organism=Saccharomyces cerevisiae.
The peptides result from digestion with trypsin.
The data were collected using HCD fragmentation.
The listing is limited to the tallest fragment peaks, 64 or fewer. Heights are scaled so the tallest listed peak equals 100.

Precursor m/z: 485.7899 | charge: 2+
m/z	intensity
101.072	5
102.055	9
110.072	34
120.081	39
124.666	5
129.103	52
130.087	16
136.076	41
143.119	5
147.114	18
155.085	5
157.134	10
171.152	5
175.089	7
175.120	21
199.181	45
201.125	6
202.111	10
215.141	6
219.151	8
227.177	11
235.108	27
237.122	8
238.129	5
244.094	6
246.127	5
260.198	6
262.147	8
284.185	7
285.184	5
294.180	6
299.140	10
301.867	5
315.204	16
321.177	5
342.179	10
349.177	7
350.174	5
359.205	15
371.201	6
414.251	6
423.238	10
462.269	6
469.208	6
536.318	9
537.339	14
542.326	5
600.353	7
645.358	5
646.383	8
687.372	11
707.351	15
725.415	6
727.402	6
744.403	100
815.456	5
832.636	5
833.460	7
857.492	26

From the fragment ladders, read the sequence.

The precursor ion at m/z 485.7899 carries charge 2+, so its neutral mass is 969.565 Da.

y-ion series, C-terminus onward, starting at 19.018 (water plus a proton):
y1 175.120: +156.102 = R
y2 262.147: +87.027 = S
y3 359.205: +97.058 = P
y5 600.353: +241.148 = a gap, perhaps L/I + Q
y6 687.372: +87.019 = S
y7 744.403: +57.031 = G
y8 857.492: +113.089 = L/I
Gap from the last y ion to MH+: 113.08 = L/I

What the steps support is LLGS[241.148]PSR; they leave the rest open. I and L are not distinguished.

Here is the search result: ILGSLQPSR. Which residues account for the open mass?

The gap of 241.148 is LQ, calculated 241.143.
Whole peptide: calculated 969.561 Da, measured 969.565.

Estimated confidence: high
Ions assigned:
| m/z | ion |
|---|---|
| 101.072 | imm. Q |
| 175.120 | y1 |
| 199.181 | a2 |
| 227.177 | b2 |
| 262.147 | y2 |
| 342.179 | y3-NH3 |
| 359.205 | y3 |
| 600.353 | y5 |
| 687.372 | y6 |
| 744.403 | y7 |
| 857.492 | y8 |